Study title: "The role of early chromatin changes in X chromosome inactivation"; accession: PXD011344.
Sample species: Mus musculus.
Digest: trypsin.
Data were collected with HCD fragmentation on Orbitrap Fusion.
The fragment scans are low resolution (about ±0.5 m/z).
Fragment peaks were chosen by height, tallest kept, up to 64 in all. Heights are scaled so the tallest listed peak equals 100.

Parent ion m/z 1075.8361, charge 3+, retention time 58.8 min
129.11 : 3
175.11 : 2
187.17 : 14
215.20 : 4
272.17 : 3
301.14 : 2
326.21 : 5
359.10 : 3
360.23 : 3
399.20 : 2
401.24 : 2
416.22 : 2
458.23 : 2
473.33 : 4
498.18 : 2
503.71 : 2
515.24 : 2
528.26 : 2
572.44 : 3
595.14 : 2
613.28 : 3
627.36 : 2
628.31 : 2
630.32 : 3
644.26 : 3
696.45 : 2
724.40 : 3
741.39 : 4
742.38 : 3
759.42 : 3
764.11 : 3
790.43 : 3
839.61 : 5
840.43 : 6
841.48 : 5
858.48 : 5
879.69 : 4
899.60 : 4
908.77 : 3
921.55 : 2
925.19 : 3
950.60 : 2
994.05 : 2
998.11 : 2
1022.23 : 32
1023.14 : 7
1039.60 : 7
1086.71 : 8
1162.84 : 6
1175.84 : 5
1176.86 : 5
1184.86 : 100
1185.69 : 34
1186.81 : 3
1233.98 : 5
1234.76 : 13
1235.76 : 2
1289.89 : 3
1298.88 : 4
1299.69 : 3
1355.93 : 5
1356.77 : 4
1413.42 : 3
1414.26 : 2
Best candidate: TIGENDEVPVEPESDSGDEEEEGPIVLGRK (near certain)
Precursor error: +0.6 ppm
Share of listed intensity explained: 55%
Bond coverage: 13 of 29
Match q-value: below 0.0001
Ion assignments: 129.11 y1-18, 187.17 a2, 215.20 b2, 272.17 b3, 360.23 y3, 401.24 b4, 473.33 y4, 515.24 b5, 572.44 y5, 613.28 b6-17, 630.32 b6, 741.39 b7-18, 759.42 b7, 839.61 y8, 840.43 b8-18, 858.48 b8, 950.60 y9-18, 1022.23 y19^2+, 1086.71 y20^2+, 1184.86 y22^2+, 1298.88 y24^2+, 1413.42 y26^2+